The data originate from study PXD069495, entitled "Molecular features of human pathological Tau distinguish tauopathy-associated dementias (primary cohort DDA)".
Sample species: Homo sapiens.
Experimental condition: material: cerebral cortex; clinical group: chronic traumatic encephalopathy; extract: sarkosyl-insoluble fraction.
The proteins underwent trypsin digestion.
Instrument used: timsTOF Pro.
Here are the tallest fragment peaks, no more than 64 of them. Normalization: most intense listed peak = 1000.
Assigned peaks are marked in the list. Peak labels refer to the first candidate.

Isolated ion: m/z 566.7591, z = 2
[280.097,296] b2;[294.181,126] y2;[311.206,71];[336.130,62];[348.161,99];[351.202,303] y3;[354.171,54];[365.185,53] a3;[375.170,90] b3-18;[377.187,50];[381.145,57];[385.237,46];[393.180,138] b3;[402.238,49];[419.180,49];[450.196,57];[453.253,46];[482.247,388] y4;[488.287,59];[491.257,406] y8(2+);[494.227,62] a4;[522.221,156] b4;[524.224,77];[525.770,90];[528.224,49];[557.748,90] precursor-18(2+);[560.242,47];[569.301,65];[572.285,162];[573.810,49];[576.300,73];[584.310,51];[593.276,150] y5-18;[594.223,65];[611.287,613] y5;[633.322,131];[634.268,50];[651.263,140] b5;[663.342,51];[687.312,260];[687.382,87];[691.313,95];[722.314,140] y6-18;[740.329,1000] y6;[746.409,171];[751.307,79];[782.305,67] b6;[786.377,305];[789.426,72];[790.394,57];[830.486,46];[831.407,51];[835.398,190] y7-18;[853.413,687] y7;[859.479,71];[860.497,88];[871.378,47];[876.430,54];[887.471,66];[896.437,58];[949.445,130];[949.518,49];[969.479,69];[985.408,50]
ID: C[Trioxidation]KLEEMGFK
P(correct): 85%
Formula: C47H77N11O17S2; Theoretical neutral mass: 1131.4940 Da; Precursor error: +8.5 ppm; Intensity explained: 59%; Bond coverage: 7 of 8; Precursor neutral mass: 1131.504 Da